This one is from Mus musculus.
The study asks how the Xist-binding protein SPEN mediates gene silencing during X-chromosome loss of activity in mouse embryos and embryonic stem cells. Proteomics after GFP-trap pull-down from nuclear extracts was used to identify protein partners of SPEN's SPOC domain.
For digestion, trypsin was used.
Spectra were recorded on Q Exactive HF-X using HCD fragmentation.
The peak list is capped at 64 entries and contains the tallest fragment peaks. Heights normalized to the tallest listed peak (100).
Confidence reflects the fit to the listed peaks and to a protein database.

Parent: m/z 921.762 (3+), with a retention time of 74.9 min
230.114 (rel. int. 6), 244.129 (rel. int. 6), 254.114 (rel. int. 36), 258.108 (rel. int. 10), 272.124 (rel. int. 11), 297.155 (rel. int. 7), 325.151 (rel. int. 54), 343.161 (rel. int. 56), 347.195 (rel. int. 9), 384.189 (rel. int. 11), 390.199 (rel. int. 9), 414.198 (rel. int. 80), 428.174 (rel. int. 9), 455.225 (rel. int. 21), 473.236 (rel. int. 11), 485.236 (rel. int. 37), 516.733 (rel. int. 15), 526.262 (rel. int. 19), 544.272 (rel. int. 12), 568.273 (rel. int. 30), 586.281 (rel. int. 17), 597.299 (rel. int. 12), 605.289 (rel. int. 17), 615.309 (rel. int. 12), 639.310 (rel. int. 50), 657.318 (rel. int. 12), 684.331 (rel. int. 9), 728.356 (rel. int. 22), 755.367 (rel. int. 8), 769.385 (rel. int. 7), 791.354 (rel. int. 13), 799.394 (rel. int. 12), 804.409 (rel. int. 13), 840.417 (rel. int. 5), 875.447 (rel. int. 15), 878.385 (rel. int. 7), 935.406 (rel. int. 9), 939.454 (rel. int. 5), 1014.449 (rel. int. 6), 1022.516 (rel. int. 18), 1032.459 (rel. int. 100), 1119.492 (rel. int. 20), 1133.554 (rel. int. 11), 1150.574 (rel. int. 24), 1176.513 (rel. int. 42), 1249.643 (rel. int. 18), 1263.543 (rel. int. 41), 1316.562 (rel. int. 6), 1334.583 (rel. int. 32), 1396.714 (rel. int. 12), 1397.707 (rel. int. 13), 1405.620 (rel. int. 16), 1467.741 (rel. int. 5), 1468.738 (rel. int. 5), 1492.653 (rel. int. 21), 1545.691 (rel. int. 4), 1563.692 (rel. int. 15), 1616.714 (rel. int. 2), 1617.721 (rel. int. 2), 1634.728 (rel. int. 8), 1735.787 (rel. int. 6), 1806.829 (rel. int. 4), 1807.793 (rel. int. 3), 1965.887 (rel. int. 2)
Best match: (ac)-AASAAATAAASAATAASAASGSPGSGEGSAGGEK
P(correct): 99%
PTMs: acetylation on the N-terminus
Calculated mass: 2762.2591 Da
Explained intensity: 73%
Cleavages seen: 23 of 33
From protein: Transcription intermediary factor 1-beta (Trim28, Q62318)
Location: 2-35
Protein's organism: Mus musculus
Stretches of unproven order: A1-S3, S11-A13, G26-E27, G28-A30, G31-K34
Assigned peaks: int ASA 230.11 | a3 244.13 | b3-H2O 254.11 | b3 272.12 | b4-H2O 325.15 | b4 343.16 | y4 390.20 | b5 414.20 | b6 485.24 | y12²⁺ 516.73 | b7-H2O 568.27 | b7 586.28 | y7 605.29 | b8-H2O 639.31 | b8 657.32 | b9 728.36 | y9 791.35 | b10 799.39 | y10 878.39 | y11 935.41 | b12-H2O 939.45 | y12-H2O 1014.45 | y12 1032.46 | y13 1119.49 | y14 1176.51 | y15 1263.54 | y16-H2O 1316.56 | y16 1334.58 | y17 1405.62 | y18 1492.65 | y19-H2O 1545.69 | y19 1563.69 | y20-H2O 1616.71 | y20-H2O iso1 1617.72 | y20 1634.73 | y21 1735.79
Another precursor seems to contribute: STGEAFVQFASQEIAEK/2 at m/z 921.45, with y3 347.20 | y7 804.41 | y8 875.45 | y9 1022.52 | y10 1150.57 | y11 1249.64 | y12 1396.71 | y13 1467.74